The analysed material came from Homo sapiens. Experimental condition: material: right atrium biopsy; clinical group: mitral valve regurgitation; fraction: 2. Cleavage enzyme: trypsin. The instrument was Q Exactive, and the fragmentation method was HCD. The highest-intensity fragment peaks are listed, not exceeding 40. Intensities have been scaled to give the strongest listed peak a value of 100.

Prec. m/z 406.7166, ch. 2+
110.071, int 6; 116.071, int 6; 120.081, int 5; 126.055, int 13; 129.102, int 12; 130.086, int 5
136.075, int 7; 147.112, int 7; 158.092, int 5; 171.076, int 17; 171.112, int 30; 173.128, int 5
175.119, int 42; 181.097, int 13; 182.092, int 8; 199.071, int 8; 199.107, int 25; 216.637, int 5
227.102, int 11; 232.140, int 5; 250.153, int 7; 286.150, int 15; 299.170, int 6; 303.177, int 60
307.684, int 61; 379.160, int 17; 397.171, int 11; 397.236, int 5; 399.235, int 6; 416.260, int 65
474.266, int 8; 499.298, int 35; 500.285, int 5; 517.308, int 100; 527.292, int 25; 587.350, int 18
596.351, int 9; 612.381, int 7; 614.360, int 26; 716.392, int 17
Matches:
- [Gln->pyro-Glu]-QSPTLQR (99%)
Modified residues: cyclisation to pyroglutamate on the N-terminus; Formula: C34H57N11O12; Explained intensity: 76%; Protein's organism: Homo sapiens; Order not fixed by the main ion series: Q1-S2
Assigned peaks:
mz,ion
158.092,y(1)-NH3
171.076,a(2)
171.112,int(PT-CO)
175.119,y(1)
181.097,int(PT-H2O)
199.071,b(2)
199.107,int(PT)
250.153,y(4)-H2O++
286.150,y(2)-NH3
299.170,y(5)-NH3++
303.177,y(2)
307.684,y(5)++
379.160,b(4)-H2O
397.171,b(4)
399.235,y(3)-NH3
416.260,y(3)
499.298,y(4)-H2O
500.285,y(4)-NH3
517.308,y(4)
596.351,y(5)-H2O
614.360,y(5)